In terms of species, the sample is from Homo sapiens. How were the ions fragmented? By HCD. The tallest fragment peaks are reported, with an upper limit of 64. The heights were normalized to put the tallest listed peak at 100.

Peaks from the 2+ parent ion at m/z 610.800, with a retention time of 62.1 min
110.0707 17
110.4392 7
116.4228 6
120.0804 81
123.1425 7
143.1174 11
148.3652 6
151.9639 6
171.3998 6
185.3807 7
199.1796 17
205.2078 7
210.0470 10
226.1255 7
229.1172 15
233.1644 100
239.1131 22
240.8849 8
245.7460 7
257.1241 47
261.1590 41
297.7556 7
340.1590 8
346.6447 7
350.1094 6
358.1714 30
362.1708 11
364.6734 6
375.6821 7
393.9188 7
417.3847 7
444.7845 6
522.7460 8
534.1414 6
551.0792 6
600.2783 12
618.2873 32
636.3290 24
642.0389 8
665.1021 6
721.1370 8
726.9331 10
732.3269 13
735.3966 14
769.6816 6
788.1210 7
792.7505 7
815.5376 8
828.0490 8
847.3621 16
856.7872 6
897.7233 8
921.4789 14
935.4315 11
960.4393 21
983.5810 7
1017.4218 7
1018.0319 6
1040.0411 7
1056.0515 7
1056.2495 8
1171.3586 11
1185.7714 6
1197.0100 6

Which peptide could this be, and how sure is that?
FLLDNPYTHT [0.99]

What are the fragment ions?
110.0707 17 immonium H
110.4392 7 ?
116.4228 6 ?
120.0804 81 immonium F
123.1425 7 ?
143.1174 11 ?
148.3652 6 ?
151.9639 6 ?
171.3998 6 ?
185.3807 7 ?
199.1796 17 ?
205.2078 7 ?
210.0470 10 ?
226.1255 7 ?
229.1172 15 internal-LD
233.1644 100 a2
239.1131 22 y2-H2O
240.8849 8 ?
245.7460 7 ?
257.1241 47 y2
261.1590 41 b2
297.7556 7 ?
340.1590 8 y3-H2O
346.6447 7 ?
350.1094 6 ?
358.1714 30 y3
362.1708 11 internal-PYT
364.6734 6 ?
375.6821 7 ?
393.9188 7 ?
417.3847 7 ?
444.7845 6 ?
522.7460 8 ?
534.1414 6 ?
551.0792 6 ?
600.2783 12 y5-H2O
618.2873 32 y5
636.3290 24 ?
642.0389 8 ?
665.1021 6 ?
721.1370 8 ?
726.9331 10 ?
732.3269 13 y6
735.3966 14 ?
769.6816 6 ?
788.1210 7 ?
792.7505 7 ?
815.5376 8 ?
828.0490 8 ?
847.3621 16 y7
856.7872 6 ?
897.7233 8 ?
921.4789 14 ?
935.4315 11 ?
960.4393 21 y8
983.5810 7 ?
1017.4218 7 ?
1018.0319 6 ?
1040.0411 7 ?
1056.0515 7 ?
1056.2495 8 ?
1171.3586 11 ?
1185.7714 6 ?
1197.0100 6 ?

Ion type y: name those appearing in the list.
y2, y3, y5, y6, y7 and y8.

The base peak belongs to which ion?
The signal at m/z 233.1644 is annotated a2: the first 2 residues (FL), charge 1+, minus CO.

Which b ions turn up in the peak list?
b2.

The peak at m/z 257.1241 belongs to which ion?
m/z 257.1241 is identified as y2, representing the last 2 residues (HT), charge 1+.